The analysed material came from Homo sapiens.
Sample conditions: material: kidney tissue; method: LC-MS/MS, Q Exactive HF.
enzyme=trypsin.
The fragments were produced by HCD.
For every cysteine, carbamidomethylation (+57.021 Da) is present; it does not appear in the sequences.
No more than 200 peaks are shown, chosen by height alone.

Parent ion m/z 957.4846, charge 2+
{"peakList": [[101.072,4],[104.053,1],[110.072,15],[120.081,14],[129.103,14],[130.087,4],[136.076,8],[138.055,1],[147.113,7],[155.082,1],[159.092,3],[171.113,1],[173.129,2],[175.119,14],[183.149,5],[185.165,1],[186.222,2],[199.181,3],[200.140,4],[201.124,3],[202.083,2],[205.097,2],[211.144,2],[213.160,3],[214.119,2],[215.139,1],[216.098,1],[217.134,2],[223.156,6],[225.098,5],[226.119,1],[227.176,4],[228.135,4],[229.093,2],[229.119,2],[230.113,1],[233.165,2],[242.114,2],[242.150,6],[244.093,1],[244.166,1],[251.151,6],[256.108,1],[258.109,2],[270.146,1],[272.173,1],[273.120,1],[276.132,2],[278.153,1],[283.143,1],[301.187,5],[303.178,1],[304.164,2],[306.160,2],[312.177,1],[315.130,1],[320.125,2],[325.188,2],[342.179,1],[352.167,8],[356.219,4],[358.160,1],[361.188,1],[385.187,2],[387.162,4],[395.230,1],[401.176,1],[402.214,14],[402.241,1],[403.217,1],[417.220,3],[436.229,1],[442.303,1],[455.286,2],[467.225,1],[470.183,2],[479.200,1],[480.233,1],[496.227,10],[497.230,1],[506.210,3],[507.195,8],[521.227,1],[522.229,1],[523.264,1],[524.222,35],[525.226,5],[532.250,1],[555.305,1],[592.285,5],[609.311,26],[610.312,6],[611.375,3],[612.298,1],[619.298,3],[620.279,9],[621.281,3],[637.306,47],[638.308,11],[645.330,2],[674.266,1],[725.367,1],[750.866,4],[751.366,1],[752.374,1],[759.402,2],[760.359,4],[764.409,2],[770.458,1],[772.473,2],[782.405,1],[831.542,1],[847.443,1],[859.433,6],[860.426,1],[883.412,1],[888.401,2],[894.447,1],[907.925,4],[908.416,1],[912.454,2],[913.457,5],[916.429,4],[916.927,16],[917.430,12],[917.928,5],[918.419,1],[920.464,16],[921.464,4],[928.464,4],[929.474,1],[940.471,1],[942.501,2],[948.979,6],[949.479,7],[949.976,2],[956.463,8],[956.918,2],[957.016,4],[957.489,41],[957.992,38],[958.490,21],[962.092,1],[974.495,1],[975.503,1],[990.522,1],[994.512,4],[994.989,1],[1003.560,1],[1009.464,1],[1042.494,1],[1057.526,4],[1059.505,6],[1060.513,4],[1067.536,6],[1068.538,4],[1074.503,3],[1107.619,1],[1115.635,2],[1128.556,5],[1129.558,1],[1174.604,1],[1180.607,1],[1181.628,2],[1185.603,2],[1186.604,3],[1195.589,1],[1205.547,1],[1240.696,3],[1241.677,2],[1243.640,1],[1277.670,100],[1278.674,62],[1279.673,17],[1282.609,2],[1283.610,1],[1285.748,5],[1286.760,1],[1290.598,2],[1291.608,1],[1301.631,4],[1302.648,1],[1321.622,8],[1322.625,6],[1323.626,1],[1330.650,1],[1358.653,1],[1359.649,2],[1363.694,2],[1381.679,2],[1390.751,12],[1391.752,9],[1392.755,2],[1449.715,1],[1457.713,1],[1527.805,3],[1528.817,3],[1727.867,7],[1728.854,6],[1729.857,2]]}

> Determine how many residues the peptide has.
16 amino acid residues.

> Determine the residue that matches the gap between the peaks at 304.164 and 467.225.
A gap of 163.061 fits tyrosine (Y), residue mass 163.063.

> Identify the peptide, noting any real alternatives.
1) NSGQHLPIFPAWVYER [99%]

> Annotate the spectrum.
1277.67: y10; 1278.67: y10+i; 637.31: b6; 957.49: precursor^2; 957.99: precursor^2+i; 524.22: b5; 609.31: a6; 958.49: precursor^2+2i; 1279.67: y10+2i; 920.46: y7; 110.07: imm. H; 120.08: imm. F; 175.12: y1; 1390.75: y11; 638.31: b6+i; 496.23: a5; 1391.75: y11+i; 620.28: b6-NH3; 136.08: imm. Y; 507.20: b5-NH3; 949.48: precursor-NH3^2+i; 1067.54: y8; 948.98: precursor-NH3^2; 251.15: internal HL; 610.31: a6+i; 223.16: internal HL-CO; 525.23: b5+i; 183.15: internal LP-CO; 921.46: y7+i; 387.16: b4; 101.07: imm. Q; 994.51: b9; 1068.54: y8+i; 506.21: b5-H2O; 619.30: b6-H2O; 1528.82: y12+i; 1527.81: y12; 159.09: imm. W; 621.28: b6-NH3+i; 211.14: internal LP; 304.16: y2; 764.41: y12^2; 202.08: b2; 949.98: precursor-NH3^2+2i; 1392.76: y11+2i; 1180.61: y9; 847.44: b8; 752.37: y5; 273.12: internal SGQ; 467.23: y3; 497.23: a5+i; 436.23: internal GQHL